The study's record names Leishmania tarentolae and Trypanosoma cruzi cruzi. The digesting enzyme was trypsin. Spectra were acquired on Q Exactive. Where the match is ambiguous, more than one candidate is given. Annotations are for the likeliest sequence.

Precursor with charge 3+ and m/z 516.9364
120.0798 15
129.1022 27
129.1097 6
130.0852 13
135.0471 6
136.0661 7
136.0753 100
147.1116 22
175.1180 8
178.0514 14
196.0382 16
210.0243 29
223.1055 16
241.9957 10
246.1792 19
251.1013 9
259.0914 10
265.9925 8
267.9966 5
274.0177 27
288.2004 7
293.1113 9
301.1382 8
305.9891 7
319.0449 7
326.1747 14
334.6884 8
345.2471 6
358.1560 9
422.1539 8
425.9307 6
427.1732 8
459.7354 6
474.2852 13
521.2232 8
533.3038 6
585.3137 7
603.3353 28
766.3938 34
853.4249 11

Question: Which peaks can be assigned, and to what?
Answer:
120.0798 → Imm-F
129.1022 → b2^2
130.0852 → y1-NH3
136.0753 → Imm-Y
147.1116 → y1
223.1055 → internal YS-CO
246.1792 → y2
251.1013 → internal YS
259.0914 → internal EE
293.1113 → internal EY
345.2471 → y3
358.1560 → internal EEV
422.1539 → internal YEE
474.2852 → y4
521.2232 → internal YEEV
533.3038 → b4
603.3353 → y5
766.3938 → y6
853.4249 → y7

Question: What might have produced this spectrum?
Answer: KKFEYSYEEVVK
Conf.: 0.99